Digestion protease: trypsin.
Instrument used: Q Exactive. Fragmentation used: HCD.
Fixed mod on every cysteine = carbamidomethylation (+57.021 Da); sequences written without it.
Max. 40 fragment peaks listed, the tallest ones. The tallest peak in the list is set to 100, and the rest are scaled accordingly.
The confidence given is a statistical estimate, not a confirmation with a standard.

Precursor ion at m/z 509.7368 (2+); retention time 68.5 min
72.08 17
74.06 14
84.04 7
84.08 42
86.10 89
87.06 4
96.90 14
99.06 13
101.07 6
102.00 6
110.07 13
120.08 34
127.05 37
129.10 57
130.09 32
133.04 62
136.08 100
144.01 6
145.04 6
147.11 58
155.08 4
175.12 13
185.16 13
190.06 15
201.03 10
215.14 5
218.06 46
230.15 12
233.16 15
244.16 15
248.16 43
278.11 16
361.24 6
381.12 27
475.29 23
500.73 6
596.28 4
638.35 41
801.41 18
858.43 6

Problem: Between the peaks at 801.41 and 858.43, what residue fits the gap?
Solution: The spacing of 57.02 matches glycine (G), whose residue mass is 57.02.

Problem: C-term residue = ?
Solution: Lysine (K)

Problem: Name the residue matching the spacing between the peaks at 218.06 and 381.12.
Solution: The observed gap, 163.06, agrees with the residue mass of tyrosine (Y), 163.06.

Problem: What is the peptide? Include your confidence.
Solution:
1) CGYYNITK (confidence 99%)

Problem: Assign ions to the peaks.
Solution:
ion	m/z
immonium T	74.06
immonium K-NH3	84.08
immonium L/I	86.10
immonium N	87.06
y1-H2O	129.10
y1-NH3	130.09
a1	133.04
immonium Y	136.08
y1	147.11
a2	190.06
internal-IT	215.14
b2	218.06
y2-H2O	230.15
y2	248.16
internal-YN	278.11
y3	361.24
b3	381.12
y4	475.29
precursor-H2O++	500.73
y5	638.35
y6	801.41
y7	858.43